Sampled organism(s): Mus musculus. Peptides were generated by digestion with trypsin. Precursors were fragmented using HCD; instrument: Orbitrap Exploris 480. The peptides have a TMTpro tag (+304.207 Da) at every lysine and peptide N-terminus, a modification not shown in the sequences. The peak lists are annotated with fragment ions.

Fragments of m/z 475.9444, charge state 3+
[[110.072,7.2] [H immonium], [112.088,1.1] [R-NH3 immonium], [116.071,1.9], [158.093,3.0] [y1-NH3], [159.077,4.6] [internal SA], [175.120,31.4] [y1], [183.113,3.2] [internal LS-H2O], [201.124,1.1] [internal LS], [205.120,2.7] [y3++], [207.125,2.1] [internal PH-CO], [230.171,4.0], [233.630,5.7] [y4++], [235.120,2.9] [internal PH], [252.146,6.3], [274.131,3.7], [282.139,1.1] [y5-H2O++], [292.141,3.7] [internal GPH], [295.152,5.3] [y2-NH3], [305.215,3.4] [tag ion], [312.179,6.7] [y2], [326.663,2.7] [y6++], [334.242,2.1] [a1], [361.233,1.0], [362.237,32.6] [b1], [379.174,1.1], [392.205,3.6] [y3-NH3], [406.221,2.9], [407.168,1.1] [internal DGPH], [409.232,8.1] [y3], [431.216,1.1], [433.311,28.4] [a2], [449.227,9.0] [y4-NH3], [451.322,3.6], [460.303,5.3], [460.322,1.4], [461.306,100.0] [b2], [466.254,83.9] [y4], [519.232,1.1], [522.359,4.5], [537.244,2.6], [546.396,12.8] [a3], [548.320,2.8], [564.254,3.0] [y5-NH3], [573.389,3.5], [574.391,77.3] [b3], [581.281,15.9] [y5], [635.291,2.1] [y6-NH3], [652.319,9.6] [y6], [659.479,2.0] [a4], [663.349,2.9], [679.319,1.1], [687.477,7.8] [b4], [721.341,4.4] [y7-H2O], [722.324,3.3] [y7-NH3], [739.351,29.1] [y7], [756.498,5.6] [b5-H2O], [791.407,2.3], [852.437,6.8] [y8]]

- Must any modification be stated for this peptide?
  No modification to report.

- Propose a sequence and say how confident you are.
  GVLLSADGPHR, probability 0.99

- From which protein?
  Ethanolamine-phosphate phospho-lyase (Etnppl, Q8BWU8), residues 396 to 406.

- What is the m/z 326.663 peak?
  m/z 326.663 corresponds to y6++, i.e. the last 6 residues (ADGPHR), charge 2+.

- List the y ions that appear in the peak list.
  y1, y2, y3, y4, y5, y6, y7 and y8.

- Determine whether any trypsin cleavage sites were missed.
  No missed sites.